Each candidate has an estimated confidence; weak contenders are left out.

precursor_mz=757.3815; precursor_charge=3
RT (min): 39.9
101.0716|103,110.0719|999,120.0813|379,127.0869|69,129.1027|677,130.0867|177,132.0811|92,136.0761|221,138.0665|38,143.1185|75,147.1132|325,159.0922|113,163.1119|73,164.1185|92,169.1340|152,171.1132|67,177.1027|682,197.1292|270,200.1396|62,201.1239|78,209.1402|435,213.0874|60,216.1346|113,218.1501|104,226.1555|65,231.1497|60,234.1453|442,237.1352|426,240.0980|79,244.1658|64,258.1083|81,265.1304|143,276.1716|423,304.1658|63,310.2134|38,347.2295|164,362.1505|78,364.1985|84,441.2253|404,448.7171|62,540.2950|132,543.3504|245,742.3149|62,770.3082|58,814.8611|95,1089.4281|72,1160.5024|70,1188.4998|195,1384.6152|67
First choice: [Carbamidomethyl]-FVHVPDTFDGHFDGVPVISK
Match probability: 0.35
Other possibilities: none of these [0.65]
Precursor neutral mass: 2269.123 Da
Peak annotations:
imm. H 110.0719
imm. F 120.0813
y1-H2O 129.1027
y1-NH3 130.0867
y1 147.1132
VP-CO internal 169.1340
a1 177.1027
VP internal 197.1292
IS internal 201.1239
VH-CO internal 209.1402
PD internal 213.0874
y2-H2O 216.1346
y2 234.1453
VH internal 237.1352
a2 276.1716
b2 304.1658
PVI internal 310.2134
y3 347.2295
b3 441.2253
b4 540.2950
y5 543.3504
b14²⁺ 814.8611

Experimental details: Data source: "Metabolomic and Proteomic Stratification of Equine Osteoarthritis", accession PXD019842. Organism(s): Equus caballus. Conditions of this sample: material: synovial fluid; extract: native (no depletion). The protein sample was treated with trypsin for digestion. Instrument | Q Exactive.